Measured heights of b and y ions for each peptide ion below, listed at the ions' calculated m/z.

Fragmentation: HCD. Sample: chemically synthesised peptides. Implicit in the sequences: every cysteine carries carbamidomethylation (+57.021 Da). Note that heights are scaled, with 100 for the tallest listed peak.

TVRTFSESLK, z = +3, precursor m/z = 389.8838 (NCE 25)
147.113 (19.6) [y_1+]
174.118 (0.6) [y_3++]
179.116 (1.3) [b_3++]
201.123 (8.2) [b_2+]
229.640 (1.8) [b_4++]
260.197 (6.1) [y_2+]
282.155 (3.6) [y_5++]
303.174 (2.5) [b_5++]
346.690 (1.9) [b_6++]
347.229 (22.0) [y_3+]
355.690 (1.1) [y_6++]
357.224 (4.6) [b_3+]
411.211 (0.8) [b_7++]
454.727 (0.5) [b_8++]
458.272 (13.0) [b_4+]
476.271 (16.2) [y_4+]
484.264 (100.0) [y_8++]
533.798 (91.0) [y_9++]
563.304 (44.6) [y_5+]
605.341 (10.8) [b_5+]
692.373 (4.7) [b_6+]
710.372 (3.4) [y_6+]
811.420 (1.6) [y_7+]
821.415 (5.7) [b_7+]
908.447 (2.5) [b_8+]

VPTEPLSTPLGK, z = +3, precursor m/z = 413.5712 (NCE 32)
147.113 (14.4) [y_1+]
159.113 (3.0) [y_3++]
197.128 (15.4) [b_2+]
204.134 (49.0) [y_2+]
207.639 (16.7) [y_4++]
298.176 (5.1) [b_3+]
317.218 (22.5) [y_3+]
406.747 (2.2) [y_8++]
414.271 (100.0) [y_4+]
427.219 (28.9) [b_4+]
515.319 (10.4) [y_5+]
524.271 (5.5) [b_5+]
602.351 (29.6) [y_6+]
637.356 (3.2) [b_6+]
715.435 (2.4) [y_7+]

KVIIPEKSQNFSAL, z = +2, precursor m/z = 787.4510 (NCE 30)
132.102 (2.1) [y_1+]
203.139 (4.9) [y_2+]
228.171 (15.2) [b_2+]
290.171 (2.2) [y_3+]
341.255 (36.1) [b_3+]
437.239 (2.6) [y_4+]
454.339 (84.4) [b_4+]
512.313 (0.8) [b_9++]
551.282 (1.2) [y_5+]
551.392 (1.9) [b_5+]
560.785 (4.2) [y_10++]
569.335 (1.4) [b_10++]
642.869 (4.4) [b_11++]
679.341 (0.9) [y_6+]
680.434 (3.9) [b_6+]
686.385 (5.5) [b_12++]
721.904 (7.3) [b_13++]
766.373 (2.8) [y_7+]
808.529 (2.2) [b_7+]
894.468 (6.6) [y_8+]
1023.620 (2.1) [b_9+]
1120.563 (100.0) [y_10+]
1137.663 (3.7) [b_10+]
1233.647 (15.3) [y_11+]
1284.731 (1.0) [b_11+]
1346.731 (9.4) [y_12+]
1445.800 (2.0) [y_13+]

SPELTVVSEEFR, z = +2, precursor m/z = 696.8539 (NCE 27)
175.119 (4.2) [y_1+]
185.092 (23.0) [b_2+]
314.135 (60.1) [b_3+]
322.187 (11.4) [y_2+]
427.219 (23.6) [b_4+]
451.230 (5.9) [y_3+]
483.748 (1.9) [y_8++]
528.266 (19.3) [b_5+]
540.290 (2.2) [y_9++]
580.273 (10.6) [y_4+]
627.335 (10.0) [b_6+]
653.338 (14.1) [y_11++]
667.305 (47.4) [y_5+]
726.403 (6.9) [b_7+]
766.373 (78.4) [y_6+]
865.441 (54.8) [y_7+]
966.489 (100.0) [y_8+]
1079.573 (34.5) [y_9+]
1208.616 (18.5) [y_10+]

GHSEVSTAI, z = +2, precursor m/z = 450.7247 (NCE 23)
132.102 (78.3) [y_1+]
195.088 (3.2) [b_2+]
203.139 (40.4) [y_2+]
282.120 (1.3) [b_3+]
299.135 (2.1) [b_6++]
304.187 (3.6) [y_3+]
349.659 (4.2) [b_7++]
385.177 (8.2) [b_8++]
391.219 (2.2) [y_4+]
411.162 (4.8) [b_4+]
510.231 (21.7) [b_5+]
597.263 (11.3) [b_6+]
698.310 (42.0) [b_7+]
769.348 (100.0) [b_8+]

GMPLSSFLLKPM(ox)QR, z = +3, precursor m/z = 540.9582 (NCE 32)
175.119 (4.3) [y_1+]
189.069 (9.5) [b_2+]
274.136 (5.3) [y_4++]
286.122 (1.3) [b_3+]
303.178 (1.5) [y_2+]
338.184 (4.4) [y_5++]
394.726 (2.5) [y_6++]
399.206 (1.1) [b_4+]
450.213 (1.1) [y_3+]
451.268 (5.3) [y_7++]
524.802 (8.1) [y_8++]
547.266 (53.5) [y_4+]
568.318 (12.2) [y_9++]
611.834 (100.0) [y_10++]
668.376 (48.1) [y_11++]
675.361 (21.7) [y_5+]
716.903 (70.3) [y_12++]
788.445 (14.9) [y_6+]
901.529 (7.6) [y_7+]
1048.597 (3.4) [y_8+]
1135.629 (2.5) [y_9+]
1222.661 (4.0) [y_10+]

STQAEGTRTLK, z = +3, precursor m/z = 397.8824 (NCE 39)
147.113 (72.0) [y_1+]
189.087 (21.6) [b_2+]
260.197 (12.5) [y_2+]
338.211 (18.2) [y_6++]
361.245 (9.7) [y_3+]
402.732 (9.8) [y_7++]
438.251 (8.9) [y_8++]
517.346 (8.3) [y_4+]
618.393 (12.3) [y_5+]
675.415 (100.0) [y_6+]
804.457 (53.5) [y_7+]
875.495 (32.4) [y_8+]

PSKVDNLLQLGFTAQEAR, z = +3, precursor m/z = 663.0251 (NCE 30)
157.097 (1.7) [b_3++]
175.119 (6.4) [y_1+]
185.092 (5.3) [b_2+]
246.156 (6.2) [y_2+]
313.187 (6.8) [b_3+]
338.175 (4.6) [y_6++]
375.199 (4.9) [y_3+]
377.708 (14.6) [b_7++]
412.255 (3.8) [b_4+]
434.250 (13.0) [b_8++]
496.762 (2.7) [y_9++]
498.280 (21.6) [b_9++]
503.257 (13.7) [y_4+]
527.282 (7.1) [b_5+]
574.294 (29.8) [y_5+]
583.332 (3.5) [b_11++]
641.325 (6.9) [b_6+]
675.342 (43.1) [y_6+]
754.409 (24.0) [b_7+]
822.410 (29.9) [y_7+]
867.493 (19.0) [b_8+]
871.460 (9.4) [b_16++]
879.432 (100.0) [y_8+]
992.516 (44.8) [y_9+]
995.552 (16.0) [b_9+]
1120.575 (21.4) [y_10+]

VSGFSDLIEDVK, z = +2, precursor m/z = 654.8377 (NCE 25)
147.113 (14.7) [y_1+]
187.108 (79.9) [b_2+]
244.129 (19.8) [b_3+]
246.181 (26.8) [y_2+]
358.713 (0.1) [y_6++]
361.208 (15.0) [y_3+]
391.198 (16.7) [b_4+]
459.743 (1.8) [y_8++]
478.230 (3.7) [b_5+]
490.251 (32.2) [y_4+]
533.277 (8.9) [y_9++]
561.787 (6.8) [y_10++]
593.257 (5.9) [b_6+]
603.335 (31.2) [y_5+]
605.304 (29.6) [y_11++]
706.341 (6.4) [b_7+]
716.419 (18.6) [y_6+]
819.425 (5.0) [b_8+]
831.446 (30.3) [y_7+]
918.478 (100.0) [y_8+]
948.467 (2.1) [b_9+]
1063.494 (6.9) [b_10+]
1065.546 (18.0) [y_9+]
1122.568 (90.9) [y_10+]
1162.563 (1.6) [b_11+]
1209.600 (52.9) [y_11+]

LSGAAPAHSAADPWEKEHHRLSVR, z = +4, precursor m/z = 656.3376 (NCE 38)
175.119 (11.7) [y_1+]
201.123 (9.5) [b_2+]
258.145 (3.2) [b_3+]
274.187 (1.1) [y_2+]
329.182 (1.2) [b_4+]
361.219 (1.1) [y_3+]
384.235 (2.1) [y_6++]
400.219 (1.1) [b_5+]
452.765 (7.5) [y_7++]
474.303 (3.4) [y_4+]
492.932 (1.2) [y_11+++]
517.286 (2.6) [y_8++]
525.283 (9.9) [y_12+++]
581.334 (14.6) [y_9++]
630.405 (0.6) [y_5+]
639.994 (0.9) [y_16+++]
645.855 (10.2) [y_10++]
685.680 (12.3) [y_17+++]
705.368 (0.6) [b_8+]
709.359 (3.4) [y_18+++]
738.895 (8.2) [y_11++]
741.710 (10.9) [y_19+++]
765.389 (3.3) [y_20+++]
767.464 (0.7) [y_6+]
787.421 (100.0) [y_12++]
789.068 (0.5) [y_21+++]
808.076 (2.9) [y_22+++]
837.086 (4.2) [y_23+++]
844.934 (3.4) [y_13++]
880.453 (5.6) [y_14++]
904.522 (2.0) [y_7+]
915.972 (10.8) [y_15++]
959.488 (21.3) [y_16++]
1028.017 (5.4) [y_17++]
1049.501 (2.0) [b_12+]
1063.536 (4.3) [y_18++]
1112.062 (6.6) [y_19++]
1573.835 (2.2) [y_12+]